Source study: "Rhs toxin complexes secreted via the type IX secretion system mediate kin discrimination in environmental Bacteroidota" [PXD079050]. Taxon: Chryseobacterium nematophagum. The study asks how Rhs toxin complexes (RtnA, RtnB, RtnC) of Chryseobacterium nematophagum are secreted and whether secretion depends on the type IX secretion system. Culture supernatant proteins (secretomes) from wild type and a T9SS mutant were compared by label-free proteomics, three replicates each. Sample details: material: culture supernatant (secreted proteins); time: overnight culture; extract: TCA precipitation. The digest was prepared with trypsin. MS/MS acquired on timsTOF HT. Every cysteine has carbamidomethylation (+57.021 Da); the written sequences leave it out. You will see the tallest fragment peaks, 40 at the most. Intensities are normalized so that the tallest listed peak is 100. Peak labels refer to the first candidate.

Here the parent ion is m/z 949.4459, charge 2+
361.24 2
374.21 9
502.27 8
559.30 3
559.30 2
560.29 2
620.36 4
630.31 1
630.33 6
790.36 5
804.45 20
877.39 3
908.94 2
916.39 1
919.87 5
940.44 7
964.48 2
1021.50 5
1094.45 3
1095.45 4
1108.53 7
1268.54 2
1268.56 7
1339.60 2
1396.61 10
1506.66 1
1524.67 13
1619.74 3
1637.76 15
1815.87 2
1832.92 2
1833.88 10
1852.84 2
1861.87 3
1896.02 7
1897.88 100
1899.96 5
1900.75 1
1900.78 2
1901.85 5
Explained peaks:
1897.88 → precursor
804.45 → y8
1637.76 → y16
1524.67 → y15
1396.61 → y14
374.21 → b3
502.27 → b4
940.44 → precursor-H2O^2
1268.56 → y12
1108.53 → y11
630.33 → b6
1021.50 → y10
790.36 → b7
620.36 → y6
877.39 → b8
559.30 → b5
1619.74 → y16-H2O
1094.45 → b10
1339.60 → y13
964.48 → y9
361.24 → y3
1506.66 → y15-H2O
916.39 → b9-H2O
Plausible peptides:
#1 M[Oxidation]LLQGACSGCPSSTATLK | confident
Mass error: +1.5 ppm
Intensity explained: 80%
Cleavages seen: 11 of 17
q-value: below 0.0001
From protein: NifU family protein (D1631_16100, A0A3M7L5M2)
Protein's organism: Chryseobacterium nematophagum
Precursor neutral mass: 1896.877 Da
Stretches of unproven order: M1-L2, P11-S12, S13-A15, T16-K18